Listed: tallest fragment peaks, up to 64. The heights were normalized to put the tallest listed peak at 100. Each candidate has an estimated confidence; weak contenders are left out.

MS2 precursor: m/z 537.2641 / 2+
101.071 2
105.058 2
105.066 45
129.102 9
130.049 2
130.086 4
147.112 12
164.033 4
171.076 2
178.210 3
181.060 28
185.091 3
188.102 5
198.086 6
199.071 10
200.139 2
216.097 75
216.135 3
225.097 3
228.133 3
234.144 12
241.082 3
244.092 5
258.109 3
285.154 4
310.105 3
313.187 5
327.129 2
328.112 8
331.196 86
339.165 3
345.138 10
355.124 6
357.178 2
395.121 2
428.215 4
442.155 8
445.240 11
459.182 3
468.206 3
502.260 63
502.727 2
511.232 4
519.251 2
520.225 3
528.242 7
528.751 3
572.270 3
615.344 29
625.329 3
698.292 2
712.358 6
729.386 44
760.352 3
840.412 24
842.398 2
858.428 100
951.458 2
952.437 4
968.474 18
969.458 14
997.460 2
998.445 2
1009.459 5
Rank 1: SQENLGNPSK - 99%
Mods: none
Formula: C43H72N14O18
Monoisotopic mass: 1072.5149 Da
Precursor error: -1.2 ppm
Intensity explained: 80%
Bond coverage: 8 of 9
Observed mass: 1072.514 Da
Fragment annotation:
ion	m/z
y1	147.112
y2	234.144
y3	331.196
y4	445.240
y5	502.260
y6	615.344
y7	729.386
y8	858.428
b2	216.097
b3	345.138
b4	459.182
b5	572.270
y1-18	129.102
y1-17	130.086
y2-18	216.135
y3-18	313.187
y4-17	428.215
y7-17	712.358
y8-18	840.412
y9-18	968.474
y9-17	969.458
b2-18	198.086
b2-17	199.071
b3-18	327.129
b3-17	328.112
b4-17	442.155
a2	188.102
precursor-17(2+)	528.751
PS internal	185.091
NL-28 internal	200.139
NL internal	228.133
EN internal	244.092
QE internal	258.109
NLG internal	285.154
ENL-18 internal	339.165
ENL internal	357.178
imm(Q)	101.071

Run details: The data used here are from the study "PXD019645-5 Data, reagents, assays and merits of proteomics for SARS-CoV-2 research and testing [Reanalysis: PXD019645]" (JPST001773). Enzyme used for proteolysis: trypsin. Acquisition instrument: Orbitrap Fusion Lumos.